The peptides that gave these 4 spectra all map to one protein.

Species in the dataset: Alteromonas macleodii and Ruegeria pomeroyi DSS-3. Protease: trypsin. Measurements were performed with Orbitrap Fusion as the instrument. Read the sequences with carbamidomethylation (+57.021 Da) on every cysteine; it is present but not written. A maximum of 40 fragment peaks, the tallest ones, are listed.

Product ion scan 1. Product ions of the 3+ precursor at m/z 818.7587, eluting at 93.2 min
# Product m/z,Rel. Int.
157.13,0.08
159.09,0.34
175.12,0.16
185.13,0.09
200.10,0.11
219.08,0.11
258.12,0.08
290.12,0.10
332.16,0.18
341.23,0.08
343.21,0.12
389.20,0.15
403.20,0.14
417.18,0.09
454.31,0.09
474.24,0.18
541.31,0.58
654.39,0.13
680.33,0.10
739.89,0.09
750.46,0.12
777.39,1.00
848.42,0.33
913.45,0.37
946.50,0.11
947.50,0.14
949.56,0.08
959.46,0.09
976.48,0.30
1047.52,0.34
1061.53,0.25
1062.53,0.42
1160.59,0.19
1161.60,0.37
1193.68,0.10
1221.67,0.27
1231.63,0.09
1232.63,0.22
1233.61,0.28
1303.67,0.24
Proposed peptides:
* AIRLPAQQANSAWAQAPGTEAFR, 99%
Peak identities: 175.12 is y1+, 680.33 is y6+, 777.39 is y7+, 389.20 is y7++, 848.42 is y8+, 976.48 is y9+, 1047.52 is y10+, 185.13 is b2+, 341.23 is b3+, 454.31 is b4+, 750.46 is b7+, 949.56 is b9+, 1221.67 is b12+, 739.89 is b14++, 959.46 is y9-NH3+, 157.13 is a2+, 1193.68 is a12+, 200.10 is internal AQ, 258.12 is internal AW, 159.09 is W immonium
Probable second peptide in the scan: ALM(ox)AAVDEYIPTPAR/2 at m/z 817.41, with 332.16 is b3+, 343.21 is y3+, 403.20 is b4+, 474.24 is b5+, 541.31 is y5+, 654.39 is y6+, 946.50 is y8+, 1061.53 is y9+, 1160.59 is y10+, 1231.63 is y11+

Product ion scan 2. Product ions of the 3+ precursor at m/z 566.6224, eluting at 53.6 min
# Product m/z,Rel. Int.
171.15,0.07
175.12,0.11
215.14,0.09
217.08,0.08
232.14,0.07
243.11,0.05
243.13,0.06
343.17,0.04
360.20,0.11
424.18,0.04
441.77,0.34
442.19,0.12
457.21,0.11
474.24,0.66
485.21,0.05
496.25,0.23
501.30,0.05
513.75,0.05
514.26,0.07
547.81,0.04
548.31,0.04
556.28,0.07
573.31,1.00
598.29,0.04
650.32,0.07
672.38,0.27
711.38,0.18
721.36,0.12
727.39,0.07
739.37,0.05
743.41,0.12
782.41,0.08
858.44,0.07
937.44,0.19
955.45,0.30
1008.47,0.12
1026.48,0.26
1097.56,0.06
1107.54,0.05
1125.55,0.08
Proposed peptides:
* EDIRPGATDAVVNQGR, 99%
Peak identities: 175.12 is y1+, 232.14 is y2+, 360.20 is y3+, 474.24 is y4+, 573.31 is y5+, 672.38 is y6+, 743.41 is y7+, 858.44 is y8+, 727.39 is y14++, 514.26 is b4+, 739.37 is b7+, 955.45 is b9+, 1026.48 is b10+, 513.75 is b10++, 1125.55 is b11+, 343.17 is y3-NH3+, 457.21 is y4-NH3+, 556.28 is y5-NH3+, 496.25 is b4-H2O+, 650.32 is b6-H2O+, 721.36 is b7-H2O+, 937.44 is b9-H2O+, 1008.47 is b10-H2O+, 1107.54 is b11-H2O+, 217.08 is a2+, 711.38 is a7+, 1097.56 is a11+, 243.11 is internal NQ, 442.19 is internal PGATD

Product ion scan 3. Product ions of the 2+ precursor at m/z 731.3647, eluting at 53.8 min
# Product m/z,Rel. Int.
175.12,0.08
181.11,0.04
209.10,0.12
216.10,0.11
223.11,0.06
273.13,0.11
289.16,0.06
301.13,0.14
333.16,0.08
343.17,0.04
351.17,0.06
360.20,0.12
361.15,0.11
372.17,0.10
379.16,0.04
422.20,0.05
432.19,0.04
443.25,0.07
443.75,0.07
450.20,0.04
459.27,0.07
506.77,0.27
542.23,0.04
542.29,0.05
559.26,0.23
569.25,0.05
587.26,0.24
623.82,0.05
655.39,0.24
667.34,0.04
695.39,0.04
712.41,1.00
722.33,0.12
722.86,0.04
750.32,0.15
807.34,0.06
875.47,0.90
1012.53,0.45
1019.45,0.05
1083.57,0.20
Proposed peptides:
* GASYAHYGPVVAGGR, 99%
Peak identities: 175.12 is y1+, 289.16 is y3+, 360.20 is y4+, 459.27 is y5+, 655.39 is y7+, 712.41 is y8+, 875.47 is y9+, 1012.53 is y10+, 506.77 is y10++, 1083.57 is y11+, 542.29 is y11++, 623.82 is y12++, 667.34 is y13++, 216.10 is b3+, 379.16 is b4+, 450.20 is b5+, 587.26 is b6+, 750.32 is b7+, 807.34 is b8+, 343.17 is y4-NH3+, 695.39 is y8-NH3+, 361.15 is b4-H2O+, 432.19 is b5-H2O+, 569.25 is b6-H2O+, 351.17 is a4+, 422.20 is a5+, 559.26 is a6+, 722.33 is a7+, 181.11 is internal AH-CO, 209.10 is internal AH, 273.13 is internal HY-CO, 301.13 is internal HY, 372.17 is internal YAH

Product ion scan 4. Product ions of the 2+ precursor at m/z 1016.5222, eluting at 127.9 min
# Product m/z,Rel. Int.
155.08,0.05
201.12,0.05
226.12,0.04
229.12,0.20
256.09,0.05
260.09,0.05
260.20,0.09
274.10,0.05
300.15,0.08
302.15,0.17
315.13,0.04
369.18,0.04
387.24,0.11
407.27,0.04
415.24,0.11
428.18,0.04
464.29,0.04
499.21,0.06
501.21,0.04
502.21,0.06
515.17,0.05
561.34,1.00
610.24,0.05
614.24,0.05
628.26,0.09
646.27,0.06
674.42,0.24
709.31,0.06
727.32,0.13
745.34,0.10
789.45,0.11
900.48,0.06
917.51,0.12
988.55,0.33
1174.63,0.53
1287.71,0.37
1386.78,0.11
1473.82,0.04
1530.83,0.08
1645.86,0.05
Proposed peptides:
* LDASDGSVIWAQDLPGFIK, 99%
Peak identities: 260.20 is y2+, 407.27 is y3+, 464.29 is y4+, 561.34 is y5+, 674.42 is y6+, 789.45 is y7+, 917.51 is y8+, 988.55 is y9+, 1174.63 is y10+, 1287.71 is y11+, 1386.78 is y12+, 1530.83 is y14+, 1645.86 is y15+, 229.12 is b2+, 300.15 is b3+, 502.21 is b5+, 646.27 is b7+, 745.34 is b8+, 900.48 is y8-NH3+, 369.18 is b4-H2O+, 628.26 is b7-H2O+, 727.32 is b8-H2O+, 201.12 is a2+, 155.08 is internal PG, 256.09 is internal DAS-H2O, 260.09 is internal SDG, 274.10 is internal DAS, 302.15 is internal PGF, 315.13 is internal AQD, 415.24 is internal LPGF, 501.21 is internal WAQD

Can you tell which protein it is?
PQQ enzyme repeat family protein (SPO2329, Q5LR03, Ruegeria pomeroyi).

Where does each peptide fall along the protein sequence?
EDIRPGATDAVVNQGR (23-38), AIRLPAQQANSAWAQAPGTEAFR (39-61), LDASDGSVIWAQDLPGFIK (332-350), GASYAHYGPVVAGGR (357-371).

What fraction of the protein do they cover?
covered=73; length=425 residues; coverage=17%